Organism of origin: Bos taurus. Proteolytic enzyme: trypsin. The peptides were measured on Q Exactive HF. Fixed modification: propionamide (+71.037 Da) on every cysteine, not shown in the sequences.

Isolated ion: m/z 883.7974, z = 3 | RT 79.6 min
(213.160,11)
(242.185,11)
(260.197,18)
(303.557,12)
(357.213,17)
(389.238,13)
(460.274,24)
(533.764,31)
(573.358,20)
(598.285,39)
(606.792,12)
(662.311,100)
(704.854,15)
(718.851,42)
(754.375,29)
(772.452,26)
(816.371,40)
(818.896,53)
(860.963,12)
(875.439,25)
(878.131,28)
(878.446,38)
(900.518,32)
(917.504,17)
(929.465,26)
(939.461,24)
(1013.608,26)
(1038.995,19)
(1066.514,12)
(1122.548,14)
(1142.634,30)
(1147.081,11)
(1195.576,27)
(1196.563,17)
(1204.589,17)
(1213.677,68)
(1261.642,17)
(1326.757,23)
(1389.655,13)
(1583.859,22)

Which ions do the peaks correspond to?
b2	242.185
y2	260.197
b3	357.213
y3	389.238
y4	460.274
b10²⁺	533.764
y5	573.358
b11²⁺	598.285
b12²⁺	662.311
b13²⁺	718.851
b14²⁺	754.375
y7	772.452
b8	816.371
b15²⁺	818.896
y15²⁺	860.963
b16²⁺	875.439
precursor-NH3³⁺	878.131
y8	900.518
y16²⁺	917.504
b9	929.465
b17²⁺	939.461
y9	1013.608
b19²⁺	1038.995
b10	1066.514
b21-NH3²⁺	1122.548
y10	1142.634
y21²⁺	1147.081
b11	1195.576
y22²⁺	1204.589
y11	1213.677
y12	1326.757
y14	1583.859

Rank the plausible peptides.
KLDGEASDLHEQIAELQAQIAELK
Match confidence: 99%

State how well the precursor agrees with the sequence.
theoretical_mz=883.7959; error=+1.8 ppm.

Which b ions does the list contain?
b2, b3, b8, b9, b10, b11, b12, b13, b14, b15, b16, b17 and b19.